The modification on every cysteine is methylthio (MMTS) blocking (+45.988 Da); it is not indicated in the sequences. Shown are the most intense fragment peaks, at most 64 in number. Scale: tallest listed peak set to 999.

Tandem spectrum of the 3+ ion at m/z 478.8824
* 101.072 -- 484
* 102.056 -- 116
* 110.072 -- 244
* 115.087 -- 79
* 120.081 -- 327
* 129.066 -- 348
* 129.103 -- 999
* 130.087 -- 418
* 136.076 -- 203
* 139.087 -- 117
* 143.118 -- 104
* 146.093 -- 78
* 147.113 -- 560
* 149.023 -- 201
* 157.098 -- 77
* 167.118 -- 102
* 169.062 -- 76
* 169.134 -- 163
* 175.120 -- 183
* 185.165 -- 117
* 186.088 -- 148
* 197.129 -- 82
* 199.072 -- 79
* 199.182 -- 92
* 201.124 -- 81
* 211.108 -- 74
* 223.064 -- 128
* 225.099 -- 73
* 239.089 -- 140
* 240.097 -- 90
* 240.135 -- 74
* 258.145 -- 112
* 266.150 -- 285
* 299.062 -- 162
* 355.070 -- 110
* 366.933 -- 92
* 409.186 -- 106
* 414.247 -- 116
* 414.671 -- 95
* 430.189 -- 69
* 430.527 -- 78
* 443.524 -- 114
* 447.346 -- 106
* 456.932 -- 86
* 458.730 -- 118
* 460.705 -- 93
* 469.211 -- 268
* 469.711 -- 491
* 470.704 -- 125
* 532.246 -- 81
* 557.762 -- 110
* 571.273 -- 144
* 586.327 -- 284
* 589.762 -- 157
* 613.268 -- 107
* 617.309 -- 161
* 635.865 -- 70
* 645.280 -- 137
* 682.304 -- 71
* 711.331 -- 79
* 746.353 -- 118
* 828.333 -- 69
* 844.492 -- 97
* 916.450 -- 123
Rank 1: AGQDM[+15.9949]GLEHGFEK
Confidence: confident, 99%
Theoretical neutral mass: 1433.6245 Da
Precursor mass error: +0.6 ppm
Share of listed intensity explained: 46%
Protein match: M-phase phosphoprotein 8 (MPHOSPH8, Q99549)
Location: 300-312
Precursor neutral mass: 1433.625 Da
Order not fixed by the main ion series: G6-L7, H9-E12
Labelled peaks: {"y(1)": 147.11, "y(5)": 617.31, "y(6)": 746.35, "y(8)": 916.45, "y(8)^2": 458.73, "y(9)^2": 532.25, "y(10)^2": 589.76, "y(12)^2": 682.30, "b(2)": 129.07, "y(1)-H2O": 129.10, "y(1)-NH3": 130.09, "y(2)-H2O": 258.15, "y(10)-CH4SO^2": 557.76, "y(11)-NH3^2": 645.28, "b(3)-NH3": 240.10, "a(2)": 101.07, "immonium E": 102.06, "immonium H": 110.07, "immonium F": 120.08}

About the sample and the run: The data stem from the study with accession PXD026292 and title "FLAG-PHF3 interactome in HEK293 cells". The sample was obtained from Homo sapiens. Proteolysis was carried out with trypsin. Data were collected with HCD fragmentation on Q Exactive.